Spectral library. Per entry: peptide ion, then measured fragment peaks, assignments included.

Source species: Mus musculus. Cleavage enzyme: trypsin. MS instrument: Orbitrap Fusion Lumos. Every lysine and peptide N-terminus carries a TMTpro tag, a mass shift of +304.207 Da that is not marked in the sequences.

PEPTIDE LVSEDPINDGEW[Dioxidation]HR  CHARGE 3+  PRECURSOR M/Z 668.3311
848.465,"100" [b5]
945.375,"74" [y7]
716.308,"37" [y5]
517.365,"35" [b2]
418.297,"25" [b1]
1155.513,"23" [y9]
831.334,"18" [y6]
183.148,"17" [int(PI-CO)]
604.397,"14" [b3]
733.438,"13" [b4]
1058.460,"13" [y8]
928.350,"12" [y7-NH3]
1297.681,"11"
513.219,"11" [y3-NH3]
175.118,"11" [y1]
332.108,"11" [int(SED)]
586.386,"8" [b3-H2O]
830.454,"7" [b5-H2O]
530.244,"7" [y3]
1335.812,"7"
1138.489,"7" [y9-NH3]
1335.708,"7"
945.517,"6" [b6]
956.344,"5"
312.176,"5" [y2]
539.190,"5"
1069.430,"5"
847.462,"4"
927.363,"4" [y7-H2O]
217.081,"4" [int(SE)]
211.143,"4" [int(PI)]
110.071,"4" [imm H]
245.076,"4" [int(ED)]
325.186,"4" [int(PIN)]
199.071,"3" [int(SE-H2O)]
550.264,"3"
305.213,"3" [tag ion]
116.070,"3"
529.734,"3" [y8 2+]
227.065,"3" [int(ED-H2O)]
ID confidence: 90%

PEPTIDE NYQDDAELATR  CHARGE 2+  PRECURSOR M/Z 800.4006
660.368,"100" [y6]
1439.657,"80"
775.394,"80" [y7]
460.288,"40" [y4]
175.119,"39" [y1]
1140.513,"36" [b7]
1438.655,"34"
940.433,"26" [b5]
419.257,"25" [b1]
230.170,"22"
305.214,"19" [tag ion]
825.405,"17" [b4]
1181.540,"16" [y10]
1421.633,"15"
582.321,"15" [b2]
259.140,"14" [y2-NH3]
890.416,"12" [y8]
158.092,"12" [y1-NH3]
233.180,"11"
668.397,"11"
321.209,"11"
1424.653,"11"
1582.764,"10"
1370.627,"10"
1018.474,"9" [y9]
391.263,"9" [a1]
276.167,"9" [y2]
451.320,"9"
470.721,"9"
1368.621,"8"
346.181,"7"
1112.522,"7" [a7]
645.439,"7"
1468.645,"7"
201.087,"7" [int(AE)]
1253.602,"6" [b8]
1011.470,"6" [b6]
1365.393,"6"
1471.657,"6"
116.070,"6"
ID confidence: 99%

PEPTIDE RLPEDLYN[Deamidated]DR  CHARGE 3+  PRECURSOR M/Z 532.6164
290.145,"100" [y2]
175.118,"44" [y1]
419.300,"43"
1306.691,"43" [b8]
915.518,"43" [b5]
557.371,"20" [b2-NH3]
681.319,"20" [y5]
418.297,"20"
1421.720,"18" [b9]
1435.698,"14"
405.172,"10" [y3]
1022.438,"9" [y8]
444.288,"9"
231.161,"8" [b1 2+]
1028.604,"8" [b6]
1146.551,"7"
136.075,"7" [imm Y]
898.490,"7" [b5-NH3]
504.389,"7"
1191.665,"7" [b7]
568.234,"6" [y4]
273.119,"6" [y2-NH3]
717.852,"6"
796.344,"6" [y6]
391.306,"6"
1209.676,"6"
158.092,"5" [y1-NH3]
800.492,"5" [b4]
342.129,"5" [int(PED)]
755.383,"4"
305.213,"4" [tag ion]
519.308,"4"
1163.670,"4" [a7]
387.161,"4" [y3-H2O]
386.753,"4"
680.333,"4"
112.087,"4" [imm R-NH3]
422.271,"4"
110.071,"3"
451.319,"3"
ID confidence: 99%

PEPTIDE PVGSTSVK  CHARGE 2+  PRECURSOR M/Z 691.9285
451.319,"100" [y1]
1225.725,"89"
1221.711,"76"
230.169,"74"
305.213,"54" [tag ion]
882.519,"47" [y6]
501.334,"40" [b2]
671.054,"34"
1078.645,"33"
233.180,"31"
637.419,"31" [y3]
1364.834,"29"
659.887,"29"
932.542,"25" [b7]
645.394,"23" [b4]
608.316,"22"
1153.690,"22"
1209.722,"20"
473.341,"19" [a2]
558.356,"18" [b3]
433.273,"17"
562.351,"17"
914.524,"15" [b7-H2O]
707.434,"15"
746.438,"15" [b5]
175.118,"14"
1206.555,"13"
1210.571,"13"
738.465,"13" [y4]
675.434,"13"
1204.697,"13"
522.356,"12"
323.223,"12"
820.521,"12"
550.385,"12" [y2]
981.582,"12" [y7]
832.470,"10"
232.177,"10"
1210.288,"10"
598.260,"10"
ID confidence: 99%